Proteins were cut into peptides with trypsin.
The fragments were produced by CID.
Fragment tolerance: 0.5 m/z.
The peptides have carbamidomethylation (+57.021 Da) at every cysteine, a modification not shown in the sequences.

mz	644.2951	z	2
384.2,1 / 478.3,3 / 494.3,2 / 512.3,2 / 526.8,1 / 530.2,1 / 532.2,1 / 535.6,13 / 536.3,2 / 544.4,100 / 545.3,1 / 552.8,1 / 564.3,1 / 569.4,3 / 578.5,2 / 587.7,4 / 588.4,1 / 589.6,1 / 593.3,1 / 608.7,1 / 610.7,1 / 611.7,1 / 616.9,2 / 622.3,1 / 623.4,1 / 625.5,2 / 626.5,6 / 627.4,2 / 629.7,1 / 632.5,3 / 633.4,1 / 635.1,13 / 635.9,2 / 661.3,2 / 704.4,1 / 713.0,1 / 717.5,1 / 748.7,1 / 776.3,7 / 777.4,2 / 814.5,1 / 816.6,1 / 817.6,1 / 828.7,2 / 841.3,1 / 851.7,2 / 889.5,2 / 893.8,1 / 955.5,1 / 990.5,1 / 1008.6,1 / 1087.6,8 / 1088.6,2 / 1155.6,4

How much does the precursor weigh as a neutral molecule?
It is 1286.576 Da, since (m/z − 1.00728) × 2 gives that value.

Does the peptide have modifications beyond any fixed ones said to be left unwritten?
No, none.

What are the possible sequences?
- LSPTIDEHDFN (0.99)

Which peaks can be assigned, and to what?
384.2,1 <?> / 478.3,3 <?> / 494.3,2 <b5-H2O> / 512.3,2 <b5> / 526.8,1 <?> / 530.2,1 <?> / 532.2,1 <?> / 535.6,13 <y9-H2O 2+> / 536.3,2 <?> / 544.4,100 <y9 2+> / 545.3,1 <?> / 552.8,1 <?> / 564.3,1 <?> / 569.4,3 <?> / 578.5,2 <?> / 587.7,4 <?> / 588.4,1 <?> / 589.6,1 <?> / 593.3,1 <?> / 608.7,1 <?> / 610.7,1 <?> / 611.7,1 <?> / 616.9,2 <?> / 622.3,1 <?> / 623.4,1 <?> / 625.5,2 <?> / 626.5,6 <?> / 627.4,2 <?> / 629.7,1 <?> / 632.5,3 <?> / 633.4,1 <?> / 635.1,13 <precursor-H2O 2+> / 635.9,2 <?> / 661.3,2 <y5> / 704.4,1 <?> / 713.0,1 <?> / 717.5,1 <?> / 748.7,1 <?> / 776.3,7 <y6> / 777.4,2 <y6 M+1> / 814.5,1 <?> / 816.6,1 <?> / 817.6,1 <?> / 828.7,2 <?> / 841.3,1 <?> / 851.7,2 <?> / 889.5,2 <y7> / 893.8,1 <?> / 955.5,1 <?> / 990.5,1 <?> / 1008.6,1 <?> / 1087.6,8 <y9> / 1088.6,2 <y9 M+1> / 1155.6,4 <b10>

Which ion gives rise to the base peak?
For m/z 544.4, the assignment is y9 2+: the last 9 residues (PTIDEHDFN), charge 2+.

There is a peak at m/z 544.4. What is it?
The peak at m/z 544.4 is y9 2+: the last 9 residues (PTIDEHDFN), charge 2+.